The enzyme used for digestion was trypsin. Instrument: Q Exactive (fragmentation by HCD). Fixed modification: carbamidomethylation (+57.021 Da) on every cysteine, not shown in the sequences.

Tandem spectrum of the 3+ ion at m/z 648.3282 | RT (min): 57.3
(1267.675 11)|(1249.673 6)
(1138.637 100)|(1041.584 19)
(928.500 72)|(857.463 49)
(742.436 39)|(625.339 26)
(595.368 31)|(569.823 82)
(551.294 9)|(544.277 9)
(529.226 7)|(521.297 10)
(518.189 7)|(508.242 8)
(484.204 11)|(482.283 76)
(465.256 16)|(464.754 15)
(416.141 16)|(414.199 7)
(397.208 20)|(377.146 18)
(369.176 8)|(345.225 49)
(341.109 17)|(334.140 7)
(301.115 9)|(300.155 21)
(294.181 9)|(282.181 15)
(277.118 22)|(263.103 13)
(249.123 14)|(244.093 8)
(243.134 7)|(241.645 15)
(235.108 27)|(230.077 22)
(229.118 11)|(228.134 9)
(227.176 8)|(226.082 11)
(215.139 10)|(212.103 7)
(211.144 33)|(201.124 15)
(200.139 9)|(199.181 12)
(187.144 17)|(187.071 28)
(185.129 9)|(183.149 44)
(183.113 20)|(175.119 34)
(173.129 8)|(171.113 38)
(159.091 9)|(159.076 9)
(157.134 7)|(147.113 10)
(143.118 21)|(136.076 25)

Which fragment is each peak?
y(1) 175.119, y(3) 345.225, y(4) 482.283, y(4)²⁺ 241.645, y(5) 595.368, y(6) 742.436, y(7) 857.463, y(8) 928.500, y(8)²⁺ 464.754, y(9) 1041.584, y(9)²⁺ 521.297, y(10) 1138.637, y(10)²⁺ 569.823, y(11) 1267.675, b(2) 171.113, b(3) 300.155, b(4) 414.199, b(5) 529.226, y(4)-NH3 465.256, y(11)-H2O 1249.673, y(11)-H2O²⁺ 625.339, a(2) 143.118, int. LA-CO 157.134, int. GE-CO 159.076, int. PL-CO 183.149, int. LA 185.129, int. GE 187.071, int. PL 211.144, int. EN-H2O 226.082, int. ND 230.077, int. DF-CO 235.108, int. EN 244.093, int. FE-CO 249.123, int. DF 263.103, int. FE 277.118, int. PLA 282.181, int. GEN 301.115, int. ADF 334.140, int. NDF 377.146, int. PLAD 397.208, int. GEND 416.141, int. PLADF 544.277

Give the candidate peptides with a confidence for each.
LGENDFEPLADFIHGLR
Certainty: confident, 99%

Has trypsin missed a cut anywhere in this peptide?
No missed sites.

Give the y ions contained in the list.
y1, y3, y4, y5, y6, y7, y8, y9, y10 and y11.